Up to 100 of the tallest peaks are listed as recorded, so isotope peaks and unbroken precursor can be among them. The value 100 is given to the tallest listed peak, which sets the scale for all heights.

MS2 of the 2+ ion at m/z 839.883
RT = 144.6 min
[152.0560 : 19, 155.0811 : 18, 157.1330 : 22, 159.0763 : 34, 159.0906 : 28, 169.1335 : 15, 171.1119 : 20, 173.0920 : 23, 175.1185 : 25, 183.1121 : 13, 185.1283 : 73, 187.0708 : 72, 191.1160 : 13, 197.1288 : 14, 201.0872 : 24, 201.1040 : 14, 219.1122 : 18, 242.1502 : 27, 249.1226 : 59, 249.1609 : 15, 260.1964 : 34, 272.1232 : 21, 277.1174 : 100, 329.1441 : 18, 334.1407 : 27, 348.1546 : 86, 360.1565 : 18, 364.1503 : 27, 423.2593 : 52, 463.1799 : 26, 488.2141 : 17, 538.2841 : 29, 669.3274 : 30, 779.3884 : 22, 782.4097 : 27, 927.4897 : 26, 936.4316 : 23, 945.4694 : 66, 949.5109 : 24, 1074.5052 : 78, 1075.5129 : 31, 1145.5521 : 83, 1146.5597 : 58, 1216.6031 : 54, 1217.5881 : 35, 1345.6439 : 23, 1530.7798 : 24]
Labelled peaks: 260.20 (y2 +LK) | 423.26 (y3 +Y) | 538.28 (y4 +D) | 669.33 (y5 +M) | 782.41 (y6 +L) | 945.47 (y7 +Y) | 1074.51 (y8 +E) | 1145.55 (y9 +A) | 1216.60 (y10 +A) | 1345.64 (y11 +E) | 187.07 (b2 +DA) | 334.14 (b3 +F) | 463.18 (b4 +E) | 159.08 (a2) | 173.09 (internal EA-CO) | 191.12 (internal AF-CO) | 201.09 (internal EA) | 219.11 (internal AF) | 249.12 (internal FE-CO) | 272.12 (internal EAA) | 277.12 (internal FE) | 348.15 (internal AFE) | 360.16 (internal LMD) | 364.15 (internal AEY) | 1075.51 (y8+i) | 1146.56 (y9+i)
Rank 1: DAFEAAEYLMDYLK
Confidence: 99%
Calculated monoisotopic mass: 1677.7596 Da; Intensity explained: 69%; Bonds covered: 11 of 13; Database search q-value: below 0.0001; Observed mass: 1677.751 Da

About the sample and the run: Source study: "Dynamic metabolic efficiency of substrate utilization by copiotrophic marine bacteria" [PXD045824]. The study's record names Alteromonas macleodii and Ruegeria pomeroyi DSS-3. Sample conditions: strain: DSS-3; material: cells; medium: acetate. Cleaved with trypsin. Spectrometer: Orbitrap Fusion.